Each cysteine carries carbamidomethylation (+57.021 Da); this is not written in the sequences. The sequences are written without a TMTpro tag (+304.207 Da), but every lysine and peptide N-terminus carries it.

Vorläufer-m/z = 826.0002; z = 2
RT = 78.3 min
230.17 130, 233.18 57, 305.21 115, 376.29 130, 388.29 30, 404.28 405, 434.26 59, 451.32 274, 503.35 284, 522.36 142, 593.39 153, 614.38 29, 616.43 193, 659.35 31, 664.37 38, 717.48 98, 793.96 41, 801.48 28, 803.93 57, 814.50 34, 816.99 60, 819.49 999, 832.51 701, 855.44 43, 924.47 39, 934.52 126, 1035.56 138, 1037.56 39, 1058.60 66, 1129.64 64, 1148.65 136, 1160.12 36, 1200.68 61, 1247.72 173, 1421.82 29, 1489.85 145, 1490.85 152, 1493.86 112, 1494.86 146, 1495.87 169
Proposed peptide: VVLTDPEAAK
Reliability: 0.99
Lower-ranked matches: n/a
Chemical formula: C62[13C]14H129N13[15N]4O22 | Theoretical neutral mass: 1649.9849 Da | Precursor error: +0.6 ppm | Bond coverage: 8 of 9 | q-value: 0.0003 | Source protein: Lysosomal acid glucosylceramidase (GBA1, P04062) | Taxon: Homo sapiens | Observed mass: 1649.986 Da | Order taken from the database: P6-E7
Annotated peaks: 451.32: y1, 522.36: y2, 593.39: y3, 819.49: y5, 934.52: y6, 1035.56: y7, 1148.65: y8, 1247.72: y9, 404.28: b1, 503.35: b2, 616.43: b3, 717.48: b4, 832.51: b5, 1058.60: b7, 1129.64: b8, 1200.68: b9, 801.48: y5-H2O, 814.50: b5-H2O, 376.29: a1, 816.99: precursor-H2O²⁺, 305.21: intact tag

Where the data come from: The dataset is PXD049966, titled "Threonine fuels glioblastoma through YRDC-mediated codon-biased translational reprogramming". Taxonomy: Homo sapiens. Conditions of this sample: strain: GSC456; material: glioblastoma stem cells; health: glioblastoma; fraction: 04. Digestion: trypsin. These are HCD spectra acquired on Orbitrap Fusion Lumos.